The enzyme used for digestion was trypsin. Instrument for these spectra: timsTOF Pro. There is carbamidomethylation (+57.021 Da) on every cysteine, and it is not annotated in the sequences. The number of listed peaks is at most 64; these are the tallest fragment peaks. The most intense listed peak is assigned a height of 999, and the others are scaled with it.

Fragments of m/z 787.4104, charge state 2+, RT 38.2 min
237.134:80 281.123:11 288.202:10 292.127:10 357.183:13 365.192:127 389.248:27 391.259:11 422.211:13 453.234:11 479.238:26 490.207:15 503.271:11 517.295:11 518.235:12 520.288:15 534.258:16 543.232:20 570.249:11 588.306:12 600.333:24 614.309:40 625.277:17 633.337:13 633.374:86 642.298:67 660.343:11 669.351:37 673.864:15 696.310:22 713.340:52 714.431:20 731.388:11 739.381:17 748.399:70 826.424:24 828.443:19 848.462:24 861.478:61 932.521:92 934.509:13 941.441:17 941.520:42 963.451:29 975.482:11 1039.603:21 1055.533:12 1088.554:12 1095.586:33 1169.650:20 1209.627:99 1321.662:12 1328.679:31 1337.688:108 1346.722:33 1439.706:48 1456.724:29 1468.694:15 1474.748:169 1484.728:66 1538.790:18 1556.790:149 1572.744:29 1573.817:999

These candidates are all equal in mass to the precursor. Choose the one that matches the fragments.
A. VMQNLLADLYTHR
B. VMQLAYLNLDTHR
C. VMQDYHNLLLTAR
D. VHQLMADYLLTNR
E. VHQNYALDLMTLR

E: VHQNYALDLMTLR. The b and y ion matches total 1 for A, 1 for B, 3 for C, 6 for D and 19 for E.

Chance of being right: 99%
Assignments:
- 288.202: y2
- 389.248: y3
- 520.288: y4
- 633.374: y5
- 748.399: y6
- 861.478: y7
- 932.521: y8
- 1095.586: y9
- 1209.627: y10
- 1337.688: y11
- 669.351: y11++
- 1474.748: y12
- 237.134: b2
- 365.192: b3
- 479.238: b4
- 642.298: b5
- 713.340: b6
- 826.424: b7
- 941.441: b8
- 503.271: y4-NH3
- 660.343: y11-H2O++
- 1456.724: y12-H2O
- 625.277: b5-NH3
- 696.310: b6-NH3
- 1573.817: p
- 543.232: internal HQNY